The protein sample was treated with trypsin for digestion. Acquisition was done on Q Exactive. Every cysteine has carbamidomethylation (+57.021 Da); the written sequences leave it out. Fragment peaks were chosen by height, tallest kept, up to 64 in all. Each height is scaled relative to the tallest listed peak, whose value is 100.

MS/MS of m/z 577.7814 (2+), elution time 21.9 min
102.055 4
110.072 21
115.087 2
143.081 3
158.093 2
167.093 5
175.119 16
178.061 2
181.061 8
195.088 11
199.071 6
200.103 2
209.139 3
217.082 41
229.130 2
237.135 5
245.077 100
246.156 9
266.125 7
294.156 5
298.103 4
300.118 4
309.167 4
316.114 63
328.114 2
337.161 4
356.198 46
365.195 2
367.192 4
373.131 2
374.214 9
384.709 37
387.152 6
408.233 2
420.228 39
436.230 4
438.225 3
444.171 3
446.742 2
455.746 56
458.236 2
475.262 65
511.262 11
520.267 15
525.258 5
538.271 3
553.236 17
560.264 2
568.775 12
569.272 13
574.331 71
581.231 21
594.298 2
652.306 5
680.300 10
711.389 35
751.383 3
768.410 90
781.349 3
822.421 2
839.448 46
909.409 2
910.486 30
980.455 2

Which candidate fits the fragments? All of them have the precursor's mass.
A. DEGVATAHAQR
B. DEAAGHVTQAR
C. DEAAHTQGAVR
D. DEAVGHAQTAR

Candidate B. Matched b and y ion counts: 8 for A, 22 for B, 12 for C and 13 for D.

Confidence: high, 99%
Ions assigned: 102.06 imm E | 110.07 imm H | 115.09 int(AA-CO) | 143.08 int(AA) | 158.09 y1-NH3+ | 167.09 int(GH-CO) | 175.12 y1+ | 195.09 int(GH) | 200.10 int(QA) | 209.14 int(HV-CO) | 217.08 a2+ | 229.13 y2-NH3+ | 237.14 int(HV) | 245.08 b2+ | 246.16 y2+ | 266.13 int(AGH) | 294.16 int(GHV) | 298.10 b3-H2O+ | 316.11 b3+ | 337.16 int(AAGH) | 356.20 y6++ | 365.20 int(AGHV) | 374.21 y3+ | 384.71 y7++ | 387.15 b4+ | 420.23 y8++ | 444.17 b5+ | 446.74 y9-H2O++ | 455.75 y9++ | 458.24 y4-NH3+ | 475.26 y4+ | 511.26 y10-H2O++ | 520.27 y10++ | 553.24 a6+ | 568.78 parent-H2O++ | 569.27 parent-NH3++ | 574.33 y5+ | 581.23 b6+ | 652.31 a7+ | 680.30 b7+ | 711.39 y6+ | 751.38 y7-NH3+ | 768.41 y7+ | 781.35 b8+ | 822.42 y8-NH3+ | 839.45 y8+ | 909.41 b9+ | 910.49 y9+